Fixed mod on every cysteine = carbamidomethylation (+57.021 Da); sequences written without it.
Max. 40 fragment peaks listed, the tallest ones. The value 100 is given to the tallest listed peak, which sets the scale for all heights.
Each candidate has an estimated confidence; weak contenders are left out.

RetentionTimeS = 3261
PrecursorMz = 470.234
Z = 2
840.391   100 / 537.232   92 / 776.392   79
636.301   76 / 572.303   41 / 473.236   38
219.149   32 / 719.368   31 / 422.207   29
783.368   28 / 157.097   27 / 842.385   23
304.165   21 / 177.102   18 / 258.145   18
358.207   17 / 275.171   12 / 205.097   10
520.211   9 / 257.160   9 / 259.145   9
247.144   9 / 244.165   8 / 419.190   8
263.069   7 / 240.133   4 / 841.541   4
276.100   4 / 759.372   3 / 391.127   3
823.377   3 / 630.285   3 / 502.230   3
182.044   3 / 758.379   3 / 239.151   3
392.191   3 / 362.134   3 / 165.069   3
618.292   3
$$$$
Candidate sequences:
1. VGFVDM[Oxidation]QK, 0.99
PTMs: oxidation on M6
Chemical formula: C41H66N10O13S
Source protein: Outer membrane protein (B9G79_11365, A0A1Z3N9G2)
Residues: 23-30
Organism: Bdellovibrio bacteriovorus
Identified fragments: 157.097 is b2+ | 177.102 is GF-CO internal | 205.097 is GF internal | 219.149 is FV-CO internal | 247.144 is FV internal | 257.160 is y2-H2O+ | 258.145 is y2-NH3+ | 263.069 is DM[Oxidation] internal | 275.171 is y2+ | 276.100 is M[Oxidation]Q internal | 304.165 is b3+ | 358.207 is y3-CH4SO+ | 391.127 is DM[Oxidation]Q internal | 392.191 is y6++ | 419.190 is GFVD internal | 422.207 is y3+ | 473.236 is y4-CH4SO+ | 520.211 is y4-NH3+ | 537.232 is y4+ | 572.303 is y5-CH4SO+ | 618.292 is y5-H2O+ | 636.301 is y5+ | 719.368 is y6-CH4SO+ | 776.392 is y7-CH4SO+ | 783.368 is y6+ | 840.391 is y7+

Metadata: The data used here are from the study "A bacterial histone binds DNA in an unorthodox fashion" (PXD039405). Conditions of this sample: organism: Bdellovibrio bacteriovorus; material: cells; extract: whole cell extract; method: Q Exactive, HCD, 120 min gradient. Digestion of the proteins employed trypsin. The method of fragmentation was HCD.